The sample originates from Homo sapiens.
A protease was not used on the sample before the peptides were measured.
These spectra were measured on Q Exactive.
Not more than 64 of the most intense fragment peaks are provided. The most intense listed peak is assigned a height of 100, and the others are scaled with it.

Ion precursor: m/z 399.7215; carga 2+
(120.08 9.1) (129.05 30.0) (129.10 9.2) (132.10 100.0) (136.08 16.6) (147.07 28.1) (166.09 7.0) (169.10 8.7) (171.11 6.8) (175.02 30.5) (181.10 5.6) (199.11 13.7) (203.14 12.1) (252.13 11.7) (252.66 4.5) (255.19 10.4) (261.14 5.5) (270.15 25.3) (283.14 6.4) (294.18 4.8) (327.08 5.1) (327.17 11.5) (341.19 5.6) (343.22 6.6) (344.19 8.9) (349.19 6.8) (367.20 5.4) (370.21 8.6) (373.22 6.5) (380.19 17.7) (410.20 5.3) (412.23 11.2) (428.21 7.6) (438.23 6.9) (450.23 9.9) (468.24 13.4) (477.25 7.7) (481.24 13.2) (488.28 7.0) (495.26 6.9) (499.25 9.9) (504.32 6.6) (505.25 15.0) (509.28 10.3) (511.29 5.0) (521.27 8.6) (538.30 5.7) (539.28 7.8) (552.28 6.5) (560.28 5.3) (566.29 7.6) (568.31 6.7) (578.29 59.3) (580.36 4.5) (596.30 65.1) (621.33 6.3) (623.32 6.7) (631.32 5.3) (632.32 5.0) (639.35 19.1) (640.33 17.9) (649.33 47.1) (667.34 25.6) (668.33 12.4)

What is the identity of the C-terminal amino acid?
Leucine or isoleucine (L/I).

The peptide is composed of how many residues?
Residues: 9.

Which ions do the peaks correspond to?
132.10 = y1, 203.14 = y2, 199.11 = b2, 270.15 = b3, 367.20 = b4, 468.24 = b5, 539.28 = b6, 596.30 = b7, 667.34 = b8, 181.10 = b2-18, 252.13 = b3-18, 349.19 = b4-18, 450.23 = b5-18, 521.27 = b6-18, 578.29 = b7-18, 649.33 = b8-18, 171.11 = a2, 568.31 = a7, 639.35 = a8, 169.10 = int(PA), 327.17 = int(PTAG), 438.23 = int(PAPTA), 495.26 = int(PAPTAG)

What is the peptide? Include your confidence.
TPAPTAGAL
P(correct): 98%
Other candidates: none in contention

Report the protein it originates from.
Serum response factor (SRF, P11831), residues 67 to 75.